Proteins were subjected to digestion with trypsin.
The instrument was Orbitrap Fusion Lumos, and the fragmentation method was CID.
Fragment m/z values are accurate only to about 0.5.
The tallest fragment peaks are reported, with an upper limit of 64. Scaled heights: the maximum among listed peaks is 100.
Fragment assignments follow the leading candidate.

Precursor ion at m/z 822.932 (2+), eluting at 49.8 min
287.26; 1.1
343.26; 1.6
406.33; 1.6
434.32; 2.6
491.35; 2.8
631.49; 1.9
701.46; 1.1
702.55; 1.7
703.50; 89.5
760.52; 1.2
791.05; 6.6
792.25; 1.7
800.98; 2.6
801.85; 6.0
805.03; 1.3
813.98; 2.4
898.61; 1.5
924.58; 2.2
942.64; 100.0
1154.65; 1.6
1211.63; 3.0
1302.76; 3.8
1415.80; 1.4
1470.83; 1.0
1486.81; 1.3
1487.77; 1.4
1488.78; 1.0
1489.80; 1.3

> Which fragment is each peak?
b1 at 287.26 | y3 at 343.26 | a2 at 406.33 | b2 at 434.32 | b3 at 491.35 | b5 at 703.50 | precursor-H2O^2 at 813.98 | y10-H2O at 924.58 | y10 at 942.64 | y13 at 1211.63 | b12 at 1302.76 | b14 at 1470.83

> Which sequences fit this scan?
1. (+229.16)-GFGPDPGSGTTVPAR (0.99)

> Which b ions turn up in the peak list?
b1, b2, b3, b5, b12 and b14.

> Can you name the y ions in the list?
y3, y10 and y13.

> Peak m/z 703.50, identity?
Peak at m/z 703.50, assigned b5: the first 5 residues (GFGPD), charge 1+.